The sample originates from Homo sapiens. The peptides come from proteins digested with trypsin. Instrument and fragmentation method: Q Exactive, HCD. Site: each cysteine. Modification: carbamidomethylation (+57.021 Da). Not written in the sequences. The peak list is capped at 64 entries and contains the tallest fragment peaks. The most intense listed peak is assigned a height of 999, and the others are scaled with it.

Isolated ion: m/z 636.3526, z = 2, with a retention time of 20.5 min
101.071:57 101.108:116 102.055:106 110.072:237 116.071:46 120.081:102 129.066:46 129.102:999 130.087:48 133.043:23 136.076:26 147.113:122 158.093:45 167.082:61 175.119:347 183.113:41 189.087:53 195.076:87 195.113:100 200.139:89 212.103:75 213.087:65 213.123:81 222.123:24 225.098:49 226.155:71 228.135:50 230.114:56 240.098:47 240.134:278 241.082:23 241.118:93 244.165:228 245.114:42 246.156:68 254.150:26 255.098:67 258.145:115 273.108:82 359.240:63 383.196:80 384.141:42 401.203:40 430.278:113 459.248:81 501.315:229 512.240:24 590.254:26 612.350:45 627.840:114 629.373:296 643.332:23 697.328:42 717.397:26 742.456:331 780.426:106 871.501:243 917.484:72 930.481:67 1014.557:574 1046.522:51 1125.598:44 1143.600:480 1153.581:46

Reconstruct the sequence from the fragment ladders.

A precursor at m/z 636.3526 with charge 2+ means a neutral mass of 1270.691 Da.

In the y series, reading runs from the C-terminus and begins at water plus a proton (19.018):
y1 175.119: +156.101 = R
y2 246.156: +71.037 = A
y3 359.240: +113.084 = L/I
y4 430.278: +71.038 = A
y5 501.315: +71.037 = A
y6 629.373: +128.058 = Q
y7 742.456: +113.083 = L/I
y8 871.501: +129.045 = E
y9 1014.557: +143.056 = E(+14.02)
y10 1143.600: +129.043 = E
MH+ exceeds the last y ion by 128.10, corresponding to K

Here is the b series, read from the N-terminus and starting from a proton (1.007):
b2 258.145: +257.138 = a gap consistent with E + K, or R + T
b3 401.203: +143.058 = E(+14.02)
b5 643.332: +242.129 = a gap consistent with E + L/I, or K + N

The matched peptide reads KEE(me)ELQAALAR and has a calculated mass of 1270.688 Da. The mass differences alone cannot distinguish L from I.

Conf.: 90%
Matched peaks: 1014.557 (y9) | 1143.600 (y10) | 175.119 (y1) | 742.456 (y7) | 629.373 (y6) | 240.134 (b2-H2O) | 871.501 (y8) | 501.315 (y5) | 101.108 (a1) | 258.145 (b2) | 627.840 (p-NH3^2+) | 430.278 (y4) | 102.055 (Imm-E) | 241.118 (b2-NH3) | 273.108 (int EE(me)) | 383.196 (b3-H2O) | 246.156 (y2) | 255.098 (int EE(me)-H2O) | 359.240 (y3) | 101.071 (Imm-Q) | 612.350 (y6-NH3) | 158.093 (y1-NH3) | 1125.598 (y10-H2O) | 245.114 (int EE(me)-CO) | 401.203 (b3) | 512.240 (b4-H2O) | 643.332 (b5)